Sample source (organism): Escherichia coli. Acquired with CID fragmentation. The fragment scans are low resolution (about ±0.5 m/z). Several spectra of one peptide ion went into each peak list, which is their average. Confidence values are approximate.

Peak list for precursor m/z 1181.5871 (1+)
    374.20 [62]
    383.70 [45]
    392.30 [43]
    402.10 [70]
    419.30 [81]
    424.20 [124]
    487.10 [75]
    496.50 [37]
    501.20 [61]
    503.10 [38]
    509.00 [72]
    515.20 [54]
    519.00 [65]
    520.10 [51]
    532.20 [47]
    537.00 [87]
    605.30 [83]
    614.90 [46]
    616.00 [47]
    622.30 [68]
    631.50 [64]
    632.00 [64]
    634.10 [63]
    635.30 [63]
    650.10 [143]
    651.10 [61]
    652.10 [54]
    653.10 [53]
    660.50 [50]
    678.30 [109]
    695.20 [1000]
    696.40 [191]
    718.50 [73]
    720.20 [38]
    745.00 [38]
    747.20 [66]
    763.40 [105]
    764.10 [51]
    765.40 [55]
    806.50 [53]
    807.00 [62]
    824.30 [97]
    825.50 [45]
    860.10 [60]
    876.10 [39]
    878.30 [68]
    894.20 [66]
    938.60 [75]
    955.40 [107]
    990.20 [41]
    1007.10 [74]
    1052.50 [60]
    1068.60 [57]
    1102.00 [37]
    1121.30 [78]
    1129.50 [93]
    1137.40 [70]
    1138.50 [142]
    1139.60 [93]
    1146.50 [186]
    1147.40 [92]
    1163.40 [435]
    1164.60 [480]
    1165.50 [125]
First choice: IIMEYLDER (near certain, 99%)
Molecular formula: C52H84N12O17S
Share of listed intensity explained: 40%
Protein: Stringent starvation protein A (sspA, P0ACA3)
Location: 74-82
Peaks accounted for:
    374.20 [62] "n/a"
    383.70 [45] "n/a"
    392.30 [43] "n/a"
    402.10 [70] "n/a"
    419.30 [81] "n/a"
    424.20 [124] "n/a"
    487.10 [75] "n/a"
    496.50 [37] "n/a"
    501.20 [61] "n/a"
    503.10 [38] "n/a"
    509.00 [72] "n/a"
    515.20 [54] "n/a"
    519.00 [65] "n/a"
    520.10 [51] "n/a"
    532.20 [47] "n/a"
    537.00 [87] "n/a"
    605.30 [83] "n/a"
    614.90 [46] "n/a"
    616.00 [47] "n/a"
    622.30 [68] "n/a"
    631.50 [64] "n/a"
    632.00 [64] "n/a"
    634.10 [63] "n/a"
    635.30 [63] "n/a"
    650.10 [143] "b5"
    651.10 [61] "b5 isotope"
    652.10 [54] "n/a"
    653.10 [53] "n/a"
    660.50 [50] "n/a"
    678.30 [109] "y5-NH3"
    695.20 [1000] "y5"
    696.40 [191] "n/a"
    718.50 [73] "n/a"
    720.20 [38] "n/a"
    745.00 [38] "n/a"
    747.20 [66] "n/a"
    763.40 [105] "b6"
    764.10 [51] "n/a"
    765.40 [55] "n/a"
    806.50 [53] "n/a"
    807.00 [62] "n/a"
    824.30 [97] "y6"
    825.50 [45] "n/a"
    860.10 [60] "n/a"
    876.10 [39] "n/a"
    878.30 [68] "n/a"
    894.20 [66] "n/a"
    938.60 [75] "n/a"
    955.40 [107] "y7"
    990.20 [41] "n/a"
    1007.10 [74] "n/a"
    1052.50 [60] "n/a"
    1068.60 [57] "n/a"
    1102.00 [37] "n/a"
    1121.30 [78] "n/a"
    1129.50 [93] "n/a"
    1137.40 [70] "n/a"
    1138.50 [142] "n/a"
    1139.60 [93] "n/a"
    1146.50 [186] "n/a"
    1147.40 [92] "n/a"
    1163.40 [435] "prec-H2O"
    1164.60 [480] "prec-NH3"
    1165.50 [125] "n/a"